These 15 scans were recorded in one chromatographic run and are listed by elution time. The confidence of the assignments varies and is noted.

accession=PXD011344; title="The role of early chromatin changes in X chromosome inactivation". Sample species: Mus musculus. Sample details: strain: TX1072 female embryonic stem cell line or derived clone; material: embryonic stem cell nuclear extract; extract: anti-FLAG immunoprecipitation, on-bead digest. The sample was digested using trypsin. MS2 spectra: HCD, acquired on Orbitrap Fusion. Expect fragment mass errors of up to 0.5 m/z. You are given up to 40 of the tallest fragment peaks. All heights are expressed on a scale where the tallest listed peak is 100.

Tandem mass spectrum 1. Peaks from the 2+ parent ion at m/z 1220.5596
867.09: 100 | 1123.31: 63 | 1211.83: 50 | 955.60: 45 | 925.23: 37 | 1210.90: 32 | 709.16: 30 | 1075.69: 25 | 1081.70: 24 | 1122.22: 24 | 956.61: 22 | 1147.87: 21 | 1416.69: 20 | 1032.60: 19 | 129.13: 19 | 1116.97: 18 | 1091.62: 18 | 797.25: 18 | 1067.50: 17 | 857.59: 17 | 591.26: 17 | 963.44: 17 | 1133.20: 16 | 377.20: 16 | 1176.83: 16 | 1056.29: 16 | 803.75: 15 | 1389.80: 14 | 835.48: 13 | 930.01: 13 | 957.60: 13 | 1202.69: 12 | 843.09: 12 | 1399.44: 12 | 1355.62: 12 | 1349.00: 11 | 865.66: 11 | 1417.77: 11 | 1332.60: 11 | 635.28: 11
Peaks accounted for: y5 = 635.28; y7 +AE = 835.48; y8 +K = 963.44; y9 +K = 1091.62; y15++ = 925.23; y18++ +SVD = 1075.69; y19++ +D = 1133.20; y20++ +S = 1176.83; b6 = 591.26; b19++ = 1081.70; y1-H2O = 129.13; y11-NH3 = 1332.60; b4 or y3 = 377.20; precursor-H2O++ = 1210.90
Putative peptide: SSDSVDIEEQEEKKAEEEVMK picked at isotope +1
Match probability: 0.99

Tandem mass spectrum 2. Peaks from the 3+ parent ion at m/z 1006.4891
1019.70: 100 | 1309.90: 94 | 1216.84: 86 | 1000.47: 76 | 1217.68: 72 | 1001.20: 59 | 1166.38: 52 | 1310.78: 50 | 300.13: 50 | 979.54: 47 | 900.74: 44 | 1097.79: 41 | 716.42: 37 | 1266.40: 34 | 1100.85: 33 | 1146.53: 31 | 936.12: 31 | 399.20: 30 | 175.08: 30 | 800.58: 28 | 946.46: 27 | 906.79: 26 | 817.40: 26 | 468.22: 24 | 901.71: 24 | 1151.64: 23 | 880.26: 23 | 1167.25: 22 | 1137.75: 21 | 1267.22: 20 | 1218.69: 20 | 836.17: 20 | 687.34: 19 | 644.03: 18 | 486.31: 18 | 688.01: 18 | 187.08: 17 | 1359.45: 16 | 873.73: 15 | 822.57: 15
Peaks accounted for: no assignments
Putative peptide: no confident match

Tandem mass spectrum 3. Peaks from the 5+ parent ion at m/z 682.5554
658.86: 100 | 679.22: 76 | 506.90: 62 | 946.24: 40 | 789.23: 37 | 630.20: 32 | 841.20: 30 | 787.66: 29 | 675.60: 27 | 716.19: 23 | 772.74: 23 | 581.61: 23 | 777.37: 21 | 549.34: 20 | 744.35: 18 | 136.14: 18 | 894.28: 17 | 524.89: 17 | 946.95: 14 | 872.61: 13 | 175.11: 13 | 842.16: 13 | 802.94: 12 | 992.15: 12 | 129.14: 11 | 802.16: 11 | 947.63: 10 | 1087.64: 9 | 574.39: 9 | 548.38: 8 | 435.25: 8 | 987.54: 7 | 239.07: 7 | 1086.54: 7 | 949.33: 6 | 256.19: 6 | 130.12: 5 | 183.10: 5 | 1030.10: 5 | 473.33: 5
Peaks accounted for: y1 +R = 175.11; y3 +IF = 435.25; y4 +I = 548.38; y7 +FEY = 987.54; y8 +V = 1086.54; y13++ = 841.20; y15++ +PI = 946.24; y19+++ = 787.66; b2 +VR = 256.19; b7 = 777.37; b9++ +DR = 524.89; b25+++ = 992.15; b2-NH3 = 239.07; b4-NH3 = 473.33; b6-H2O = 630.20; imm Y = 136.14
Putative peptide: VRSFGTEDRPTDRPIPPRDEVFEYIIFR picked at isotope +1
Match probability: 0.40

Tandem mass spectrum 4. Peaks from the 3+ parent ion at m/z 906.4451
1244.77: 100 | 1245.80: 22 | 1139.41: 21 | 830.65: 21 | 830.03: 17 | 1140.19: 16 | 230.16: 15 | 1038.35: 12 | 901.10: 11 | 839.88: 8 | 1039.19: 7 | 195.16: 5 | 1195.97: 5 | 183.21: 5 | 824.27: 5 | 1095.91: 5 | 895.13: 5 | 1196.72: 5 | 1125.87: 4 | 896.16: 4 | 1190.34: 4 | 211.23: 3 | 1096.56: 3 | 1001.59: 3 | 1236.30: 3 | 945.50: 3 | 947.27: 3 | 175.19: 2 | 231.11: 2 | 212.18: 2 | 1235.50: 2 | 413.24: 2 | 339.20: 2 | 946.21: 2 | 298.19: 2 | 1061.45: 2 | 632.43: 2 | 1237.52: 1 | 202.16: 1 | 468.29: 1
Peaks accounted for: no assignments
Putative peptide: no confident match

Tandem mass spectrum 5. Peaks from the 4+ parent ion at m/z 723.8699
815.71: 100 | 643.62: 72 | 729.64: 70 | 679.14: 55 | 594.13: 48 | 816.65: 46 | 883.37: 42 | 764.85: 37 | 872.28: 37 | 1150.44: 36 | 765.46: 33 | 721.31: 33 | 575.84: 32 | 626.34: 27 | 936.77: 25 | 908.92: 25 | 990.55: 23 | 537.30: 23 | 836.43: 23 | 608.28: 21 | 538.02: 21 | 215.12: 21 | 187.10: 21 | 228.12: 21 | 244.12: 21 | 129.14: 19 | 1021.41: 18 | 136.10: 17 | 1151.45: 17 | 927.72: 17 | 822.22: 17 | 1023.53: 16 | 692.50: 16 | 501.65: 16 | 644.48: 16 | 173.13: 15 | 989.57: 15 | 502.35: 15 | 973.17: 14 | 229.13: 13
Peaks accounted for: y9++ = 537.30; y10++ +L = 594.13; y11++ +V = 643.62; y12++ +A = 679.14; y13++ +T = 729.64; y14++ +A = 764.85; y15++ +T = 815.71; y16++ +I = 872.28; y17++ +E = 936.77; b6 = 626.34; b8 +ID[Dehydrated] = 836.43; b10 +GQ = 1021.41; b11 +E = 1150.44; b11++ = 575.84; y17-H2O++ = 927.72; b6-H2O = 608.28; b11 isotope = 1151.45
Putative peptide: HMDGGQID[Dehydrated]GQEITATAVLAPWPRPPPR
Match probability: 0.45
Other candidates: HMD[Dehydrated]GGQIDGQEITATAVLAPWPRPPPR, probability 0.30; HMDGGQIDGQE[Dehydrated]ITATAVLAPWPRPPPR, probability 0.10

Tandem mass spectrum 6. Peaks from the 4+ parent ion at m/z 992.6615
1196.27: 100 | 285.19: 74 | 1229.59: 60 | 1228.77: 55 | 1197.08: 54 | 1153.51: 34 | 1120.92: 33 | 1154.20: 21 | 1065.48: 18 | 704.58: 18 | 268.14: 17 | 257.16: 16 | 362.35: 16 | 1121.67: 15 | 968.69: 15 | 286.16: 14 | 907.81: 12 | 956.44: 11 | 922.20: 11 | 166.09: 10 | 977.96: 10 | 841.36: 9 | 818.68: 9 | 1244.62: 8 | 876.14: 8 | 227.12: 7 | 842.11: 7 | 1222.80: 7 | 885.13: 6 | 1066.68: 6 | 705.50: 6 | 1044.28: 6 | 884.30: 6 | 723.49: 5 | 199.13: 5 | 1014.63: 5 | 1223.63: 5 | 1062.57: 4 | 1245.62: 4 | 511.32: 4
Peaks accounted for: y2++ +RR = 166.09; y6 = 723.49; y6++ = 362.35; y11 = 1244.62; y12++ +Y = 704.58; y14++ +LD = 818.68; y28+++ = 1120.92; y29+++ +P = 1153.51; y30+++ +E = 1196.27; y31+++ +P = 1228.77; b2 +FH = 285.19; b26+++ = 1044.28; b2-NH3 = 268.14; a2 = 257.16; y11 isotope = 1245.62
Putative peptide: FHPEPY[Phospho]GLEDDQRSMGYDDLDYGMMSDYGTARR
Match probability: 0.30
Other candidates: FHPEPYGLEDDQRS[Phospho]MGYDDLDYGMMSDYGTARR, probability 0.25; FHPEPYGLEDDQRSMGY[Phospho]DDLDYGMMSDYGTARR, probability 0.25

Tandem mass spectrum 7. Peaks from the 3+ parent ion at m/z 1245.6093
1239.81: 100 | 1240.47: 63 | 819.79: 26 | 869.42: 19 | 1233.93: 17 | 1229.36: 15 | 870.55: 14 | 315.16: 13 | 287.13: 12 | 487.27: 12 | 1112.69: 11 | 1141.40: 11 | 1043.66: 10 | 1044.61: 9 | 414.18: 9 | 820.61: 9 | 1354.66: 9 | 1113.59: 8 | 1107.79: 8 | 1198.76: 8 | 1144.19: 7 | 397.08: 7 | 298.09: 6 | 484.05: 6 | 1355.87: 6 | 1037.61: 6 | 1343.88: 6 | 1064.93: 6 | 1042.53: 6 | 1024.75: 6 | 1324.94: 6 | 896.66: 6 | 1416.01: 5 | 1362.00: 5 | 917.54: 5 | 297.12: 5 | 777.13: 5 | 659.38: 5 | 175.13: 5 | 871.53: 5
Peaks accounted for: y1 +R = 175.13; y4 +LQA = 487.27; y8 = 869.42; y20++ = 1112.69; y31+++ = 1107.79; b2 +QW = 315.16; b3 +V = 414.18; y29-H2O+++ = 1043.66; b2-H2O = 297.12; b2-NH3 = 298.09; b3-NH3 = 397.08; b4-NH3 = 484.05; a2 = 287.13
Putative peptide: QWVSSATSANDSFEIRPSSKPDMETIPIGDLQAR picked at isotope +1
Match probability: 0.55

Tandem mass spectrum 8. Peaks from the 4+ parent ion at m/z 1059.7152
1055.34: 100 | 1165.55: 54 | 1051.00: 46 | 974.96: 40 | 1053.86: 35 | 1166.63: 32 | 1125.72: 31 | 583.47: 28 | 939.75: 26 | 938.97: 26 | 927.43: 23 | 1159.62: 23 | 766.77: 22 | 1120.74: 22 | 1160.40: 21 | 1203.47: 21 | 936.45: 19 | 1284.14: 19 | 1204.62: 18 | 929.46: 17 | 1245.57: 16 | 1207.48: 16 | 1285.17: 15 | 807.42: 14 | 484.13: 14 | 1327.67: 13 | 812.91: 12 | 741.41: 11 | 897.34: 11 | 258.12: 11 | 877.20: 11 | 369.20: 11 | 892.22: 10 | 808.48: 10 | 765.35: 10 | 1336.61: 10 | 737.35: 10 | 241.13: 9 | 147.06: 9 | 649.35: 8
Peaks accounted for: y1 +K = 147.06; y7 = 807.42; y10 +PNF = 1165.55; y10++ = 583.47; y32+++ = 1159.62; y34+++ +EE = 1245.57; y35+++ +D = 1284.14; b2 +QE = 258.12; y8-H2O = 936.45; b2-NH3 = 241.13; b3-NH3 = 369.20; b4-NH3 = 484.13; precursor-H2O++++ = 1055.34; y10 isotope = 1166.63
Putative peptide: QEQDEEGTEEDSSRVEPVGHADTGLENMPNFSLDDMVK picked at isotope +1
Match probability: 0.60

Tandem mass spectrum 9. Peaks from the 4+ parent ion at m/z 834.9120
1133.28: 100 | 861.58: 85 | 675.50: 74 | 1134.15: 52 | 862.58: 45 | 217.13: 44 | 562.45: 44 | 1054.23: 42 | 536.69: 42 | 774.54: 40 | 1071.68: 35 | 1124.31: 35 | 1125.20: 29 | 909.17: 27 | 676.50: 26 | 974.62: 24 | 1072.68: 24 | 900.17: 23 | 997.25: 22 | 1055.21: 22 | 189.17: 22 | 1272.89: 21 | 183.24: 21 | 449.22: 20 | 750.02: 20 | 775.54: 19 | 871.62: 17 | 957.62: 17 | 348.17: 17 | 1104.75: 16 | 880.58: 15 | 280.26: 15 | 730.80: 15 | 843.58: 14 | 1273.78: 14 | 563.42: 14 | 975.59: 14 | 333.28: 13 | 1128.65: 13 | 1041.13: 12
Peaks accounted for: y3 +SVK = 333.28; y5 +TQ = 562.45; y6 +L = 675.50; y7 +V = 774.54; y8 +S = 861.58; y9 +L = 974.62; y10 +P = 1071.68; y10++ = 536.69; y11 +G = 1128.65; b2 +SE = 217.13; b3 +M = 348.17; b4 +T = 449.22; b17++ = 1054.23; b18++ +T = 1104.75; b19++ +G = 1133.28; y8-H2O = 843.58; y9-NH3 = 957.62; b19-H2O++ = 1124.31; a2 = 189.17; b16++ or y26+++ = 997.25; y5 isotope = 563.42; y6 isotope = 676.50; y7 isotope = 775.54; y8 isotope = 862.58; y9 isotope = 975.59; y10 isotope = 1072.68
Putative peptide: SEMTPEELQKREEEEFNTGPLSVLTQSVK picked at isotope +1
Match probability: 0.60
Other candidates: SEMTPEELQ[Deamidated]KREEEEFNTGPLSVLTQSVK, probability 0.15; SEMTPEELQKREEEEFN[Deamidated]TGPLSVLTQSVK, probability 0.05

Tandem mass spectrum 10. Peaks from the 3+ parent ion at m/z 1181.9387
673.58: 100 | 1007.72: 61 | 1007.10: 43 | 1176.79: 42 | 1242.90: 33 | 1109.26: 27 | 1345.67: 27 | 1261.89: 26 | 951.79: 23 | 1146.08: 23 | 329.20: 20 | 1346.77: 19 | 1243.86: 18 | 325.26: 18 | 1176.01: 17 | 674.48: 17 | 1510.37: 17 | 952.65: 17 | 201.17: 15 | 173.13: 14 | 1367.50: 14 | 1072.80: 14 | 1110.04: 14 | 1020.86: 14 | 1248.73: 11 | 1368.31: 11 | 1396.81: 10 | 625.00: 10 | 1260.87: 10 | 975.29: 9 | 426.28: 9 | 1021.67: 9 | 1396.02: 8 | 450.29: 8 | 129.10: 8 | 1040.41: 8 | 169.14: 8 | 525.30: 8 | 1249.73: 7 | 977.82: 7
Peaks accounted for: y3 +FRK = 450.29; y11 = 1396.81; y18++ = 1020.86; y21++ +PVD = 1176.79; y23++ +GL = 1261.89; y25++ +PD = 1367.50; y26++ +G = 1396.02; y28++ +PM = 1510.37; y28+++ = 1007.10; y29+++ +V = 1040.41; y30+++ +P = 1072.80; b2 +TV = 201.17; b3 +Q = 329.20; b4 +P = 426.28; b5 +V = 525.30; y1-H2O = 129.10; a2 = 173.13; precursor-H2O+++ = 1176.01
Putative peptide: TVQPVPMGPDGLPVDASAVSNN[Deamidated]YIQTLGRDFRK
Match probability: 0.50
Other candidates: TVQPVPMGPDGLPVDASAVSNNYIQ[Deamidated]TLGRDFRK, probability 0.25; TVQPVPMGPDGLPVDASAVSN[Deamidated]NYIQTLGRDFRK, probability 0.05

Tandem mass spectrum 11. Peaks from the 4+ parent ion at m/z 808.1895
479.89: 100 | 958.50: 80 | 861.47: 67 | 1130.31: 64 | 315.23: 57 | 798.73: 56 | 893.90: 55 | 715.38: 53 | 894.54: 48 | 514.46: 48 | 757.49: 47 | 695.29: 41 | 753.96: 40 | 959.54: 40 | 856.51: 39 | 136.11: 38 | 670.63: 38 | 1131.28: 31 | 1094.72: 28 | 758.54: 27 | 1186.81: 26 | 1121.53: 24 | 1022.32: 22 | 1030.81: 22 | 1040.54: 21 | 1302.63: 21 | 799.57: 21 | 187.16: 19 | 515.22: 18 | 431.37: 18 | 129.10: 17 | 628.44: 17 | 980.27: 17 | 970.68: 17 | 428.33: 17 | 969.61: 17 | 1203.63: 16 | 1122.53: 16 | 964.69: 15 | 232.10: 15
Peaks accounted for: y3 +PAK = 315.23; y4 +L = 428.33; y6 +EL = 670.63; y7 +S = 757.49; y8 +V = 856.51; y9 +L = 969.61; y10 +A = 1040.54; b17++ = 980.27; b19++ +TQ = 1094.72; b20++ +A = 1130.31; b20+++ = 753.96; b21++ +L = 1186.81; y1-H2O = 129.10; b7-H2O = 861.47; b7-H2O++ = 431.37; b18++ or y19-H2O++ = 1030.81; b20-H2O++ or b20-NH3++ = 1121.53; y7 isotope = 758.54
Putative peptide: FFQKEQALSALQLEHTSTQALVSELLPAK picked at isotope +2
Match probability: 0.90

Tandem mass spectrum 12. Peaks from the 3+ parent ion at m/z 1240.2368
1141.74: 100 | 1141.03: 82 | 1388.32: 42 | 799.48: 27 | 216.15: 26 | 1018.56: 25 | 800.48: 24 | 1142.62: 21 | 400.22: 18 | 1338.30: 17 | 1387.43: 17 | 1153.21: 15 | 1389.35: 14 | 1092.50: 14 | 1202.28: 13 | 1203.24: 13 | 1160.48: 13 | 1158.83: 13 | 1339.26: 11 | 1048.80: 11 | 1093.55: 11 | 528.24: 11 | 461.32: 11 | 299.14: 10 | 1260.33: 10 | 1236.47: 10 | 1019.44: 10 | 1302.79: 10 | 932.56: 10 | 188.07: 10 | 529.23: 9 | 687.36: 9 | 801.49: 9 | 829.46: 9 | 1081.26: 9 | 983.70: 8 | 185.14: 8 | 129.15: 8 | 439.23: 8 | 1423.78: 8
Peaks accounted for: no assignments
Putative peptide: unidentified

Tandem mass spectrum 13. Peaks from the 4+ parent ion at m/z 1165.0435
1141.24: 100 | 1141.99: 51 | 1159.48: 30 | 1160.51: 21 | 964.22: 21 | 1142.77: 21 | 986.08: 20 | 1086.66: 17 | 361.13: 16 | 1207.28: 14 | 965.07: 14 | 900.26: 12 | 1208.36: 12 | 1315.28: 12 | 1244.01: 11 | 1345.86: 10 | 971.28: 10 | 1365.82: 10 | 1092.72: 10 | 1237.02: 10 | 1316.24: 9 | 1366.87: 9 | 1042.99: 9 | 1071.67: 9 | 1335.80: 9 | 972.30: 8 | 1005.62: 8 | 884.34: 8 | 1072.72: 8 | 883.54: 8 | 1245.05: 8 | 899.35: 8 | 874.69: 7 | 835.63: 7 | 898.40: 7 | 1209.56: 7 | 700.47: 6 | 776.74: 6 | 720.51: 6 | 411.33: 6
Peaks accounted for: y2 +WR = 361.13; y7 = 898.40; y17++ = 986.08; y21++ = 1207.28; y23++ +SE = 1315.28; y24++ +T = 1365.82; b4 = 411.33; b12++ = 720.51; b14++ +TE = 835.63; b15++ +Q = 899.35; b16++ +E = 964.22; b21++ = 1244.01
Putative peptide: SPILLHPHWDQDTEQETSELESLYQASLQASSHTAYSDWR picked at isotope +1
Match probability: 0.60
Other candidates: SPILLHPHWDQDTEQETSELESLYQ[Deamidated]ASLQASSHTAYSDWR, probability 0.10; SPILLHPHWDQDTEQETSELESLYQASLQ[Deamidated]ASSHTAYSDWR, probability 0.05; SPILLHPHWDQDTEQ[Deamidated]ETSELESLYQASLQASSHTAYSDWR, probability 0.05

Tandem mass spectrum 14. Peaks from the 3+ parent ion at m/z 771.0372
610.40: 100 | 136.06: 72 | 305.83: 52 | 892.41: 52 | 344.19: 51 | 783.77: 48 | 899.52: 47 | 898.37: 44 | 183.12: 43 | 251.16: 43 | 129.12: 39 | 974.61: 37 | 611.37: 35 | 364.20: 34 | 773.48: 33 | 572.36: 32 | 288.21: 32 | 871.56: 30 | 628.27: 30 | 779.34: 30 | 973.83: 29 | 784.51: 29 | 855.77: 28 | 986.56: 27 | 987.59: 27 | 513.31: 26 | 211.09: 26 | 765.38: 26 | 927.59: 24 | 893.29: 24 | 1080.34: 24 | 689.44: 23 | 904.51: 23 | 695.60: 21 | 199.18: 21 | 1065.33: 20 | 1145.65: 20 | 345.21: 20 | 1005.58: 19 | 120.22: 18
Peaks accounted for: y6++ = 344.19; y8 +HC = 927.59; y10 +DC = 1145.65; y18++ = 898.37; y19+++ +S = 628.27; b2-H2O = 183.12; b20-H2O++ = 974.61
Putative peptide: LSVQSPAPAGIGSDCHCNVEAVR picked at isotope +1
Match probability: 0.35

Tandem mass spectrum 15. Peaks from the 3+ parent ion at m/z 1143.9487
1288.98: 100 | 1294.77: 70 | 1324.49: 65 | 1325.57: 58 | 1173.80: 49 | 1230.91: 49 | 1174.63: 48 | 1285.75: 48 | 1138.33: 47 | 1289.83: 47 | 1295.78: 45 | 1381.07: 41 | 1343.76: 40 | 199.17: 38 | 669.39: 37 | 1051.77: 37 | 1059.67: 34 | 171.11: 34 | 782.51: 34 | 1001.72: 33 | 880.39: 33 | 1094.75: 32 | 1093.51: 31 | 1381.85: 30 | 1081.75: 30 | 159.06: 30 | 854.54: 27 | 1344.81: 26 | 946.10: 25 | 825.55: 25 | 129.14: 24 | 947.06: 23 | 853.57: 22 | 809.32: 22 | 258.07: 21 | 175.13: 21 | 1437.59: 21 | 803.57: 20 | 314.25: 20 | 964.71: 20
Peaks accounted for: y9 = 1059.67; y24++ = 1288.98; y25++ +A = 1324.49; y26++ +L = 1381.07; y28+++ +KL = 1001.72; b7 = 669.39; b8 +L = 782.51; b9 +A = 853.57; y1-H2O = 129.14; y15++ or a9 = 825.55; b15 or y27++ = 1437.59
Putative peptide: AAAVDKLLAGDEIVAIN[Deamidated]DVSLSGFRQEAICLVK
Match probability: 0.60
Other candidates: AAAVDKLLAGDEIVAINDVSLSGFRQ[Deamidated]EAICLVK, probability 0.05